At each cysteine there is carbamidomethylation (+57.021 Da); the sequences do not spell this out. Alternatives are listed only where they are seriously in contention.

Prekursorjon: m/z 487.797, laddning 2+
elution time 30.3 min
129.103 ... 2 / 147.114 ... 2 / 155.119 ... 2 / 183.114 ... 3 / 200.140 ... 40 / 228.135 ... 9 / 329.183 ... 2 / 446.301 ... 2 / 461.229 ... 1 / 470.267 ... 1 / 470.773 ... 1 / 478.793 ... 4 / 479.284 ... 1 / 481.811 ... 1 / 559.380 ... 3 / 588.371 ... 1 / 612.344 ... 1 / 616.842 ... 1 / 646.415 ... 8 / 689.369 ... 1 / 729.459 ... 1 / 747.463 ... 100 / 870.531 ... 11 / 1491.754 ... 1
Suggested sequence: NITSLSVLK
Assignment confidence: 0.99
Close rivals: none close
Modifications: none; Source protein: Actin-interacting protein like (CEY00_Acc26583, A0A2R6PTV5); Location: 328-336; Precursor neutral mass: 973.579 Da; Stretches of unproven order: N1-I2, S6-L8
Fragment matches:
ion	m/z
y7	747.463
a2	200.140
b2	228.135
y6	646.415
parent-H2O++	478.793
y5	559.380
y1	147.114
y4	446.301
y1-H2O	129.103
b3	329.183
parent-NH3++	479.284
y7-H2O	729.459

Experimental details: Source organism: Actinidia chinensis. Sample conditions: material: extracellular vesicles from pollen; treatment: germinated pollen; medium: germination medium (10% sucrose, boric acid, calcium nitrate). Digested with trypsin. Instrument = TripleTOF 6600.